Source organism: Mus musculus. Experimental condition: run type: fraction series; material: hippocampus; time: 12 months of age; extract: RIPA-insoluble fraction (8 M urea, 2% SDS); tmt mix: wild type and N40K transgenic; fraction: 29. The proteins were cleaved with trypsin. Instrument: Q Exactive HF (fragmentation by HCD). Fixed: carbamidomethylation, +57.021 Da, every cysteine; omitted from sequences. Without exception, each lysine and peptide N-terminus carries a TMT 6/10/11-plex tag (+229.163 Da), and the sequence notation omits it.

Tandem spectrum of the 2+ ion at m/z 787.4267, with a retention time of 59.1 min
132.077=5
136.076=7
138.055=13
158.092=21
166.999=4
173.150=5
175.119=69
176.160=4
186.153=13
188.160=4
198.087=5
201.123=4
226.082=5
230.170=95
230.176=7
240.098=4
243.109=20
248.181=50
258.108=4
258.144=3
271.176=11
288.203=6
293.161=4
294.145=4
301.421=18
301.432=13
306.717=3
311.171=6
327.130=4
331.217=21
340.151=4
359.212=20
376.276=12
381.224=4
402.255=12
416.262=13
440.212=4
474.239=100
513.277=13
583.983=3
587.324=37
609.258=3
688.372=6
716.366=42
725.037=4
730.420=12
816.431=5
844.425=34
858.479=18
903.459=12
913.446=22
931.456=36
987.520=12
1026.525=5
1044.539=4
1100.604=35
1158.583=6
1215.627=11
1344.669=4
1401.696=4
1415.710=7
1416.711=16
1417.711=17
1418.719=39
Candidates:
* EDLEQSINQLR: 0.99
PTMs: only the fixed ones
Chemical formula: C63[13C]4H113N18[15N]O24
Precursor mass error: +5.0 ppm
Share of listed intensity explained: 69%
Bonds covered: 10 of 10
Species: Mus musculus
Neutral mass: 1572.839 Da
Residues whose order the peaks leave open: none
Fragment assignments:
132.077=5 ?
136.076=7 ?
138.055=13 ?
158.092=21 y1-NH3
166.999=4 ?
173.150=5 ?
175.119=69 y1
176.160=4 ?
186.153=13 ?
188.160=4 ?
198.087=5 ?
201.123=4 SI internal
226.082=5 ?
230.170=95 intact tag
230.176=7 ?
240.098=4 EQ-H2O internal
243.109=20 NQ internal
248.181=50 ?
258.108=4 EQ internal
258.144=3 ?
271.176=11 y2-NH3
288.203=6 y2
293.161=4 ?
294.145=4 ?
301.421=18 ?
301.432=13 ?
306.717=3 ?
311.171=6 ?
327.130=4 ?
331.217=21 a1
340.151=4 ?
359.212=20 b1
376.276=12 ?
381.224=4 ?
402.255=12 ?
416.262=13 y3
440.212=4 ?
474.239=100 b2
513.277=13 y4-NH3
583.983=3 ?
587.324=37 b3
609.258=3 ?
688.372=6 a4
716.366=42 b4
725.037=4 ?
730.420=12 y6
816.431=5 a5
844.425=34 b5
858.479=18 y7
903.459=12 a6
913.446=22 b6-H2O
931.456=36 b6
987.520=12 y8
1026.525=5 b7-H2O
1044.539=4 b7
1100.604=35 y9
1158.583=6 b8
1215.627=11 y10
1344.669=4 ?
1401.696=4 ?
1415.710=7 ?
1416.711=16 ?
1417.711=17 ?
1418.719=39 ?